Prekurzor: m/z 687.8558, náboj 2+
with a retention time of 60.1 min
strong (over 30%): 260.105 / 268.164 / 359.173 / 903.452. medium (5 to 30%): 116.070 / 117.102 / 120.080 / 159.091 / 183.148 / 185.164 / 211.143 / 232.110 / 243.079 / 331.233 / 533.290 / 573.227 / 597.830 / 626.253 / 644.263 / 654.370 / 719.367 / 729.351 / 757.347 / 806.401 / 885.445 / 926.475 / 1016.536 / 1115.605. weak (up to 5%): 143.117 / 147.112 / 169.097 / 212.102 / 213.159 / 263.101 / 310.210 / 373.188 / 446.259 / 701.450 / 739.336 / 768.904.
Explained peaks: 147.112 y1+, 331.233 y3+, 446.259 y4+, 533.290 y5+, 719.367 y6+, 806.401 y7+, 903.452 y8+, 1016.536 y9+, 1115.605 y10+, 260.105 b2+, 359.173 b3+, 885.445 y8-H2O+, 232.110 a2+, 183.148 internal IP-CO, 185.164 internal VI-CO, 211.143 internal IP, 213.159 internal VI, 310.210 internal VIP, 373.188 internal C(+57.02)VI, 573.227 internal PSWSD, 644.263 internal PSWSDA, 159.091 immonium W
Sequence: VC(+57.02)VIPSWSDALK - 0.99
Modified residues: carbamidomethylation on C2
Chemical formula: C62H99N15O18S
Theoretical neutral mass: 1373.7013 Da
Share of listed intensity explained: 71%
Bond coverage: 9 of 11

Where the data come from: Sample from Actinia fragacea. Recorded for this sample: extract: SDT buffer protein extract, trypsin digest. The peptides result from digestion with trypsin. The peptides were measured on Q Exactive HF.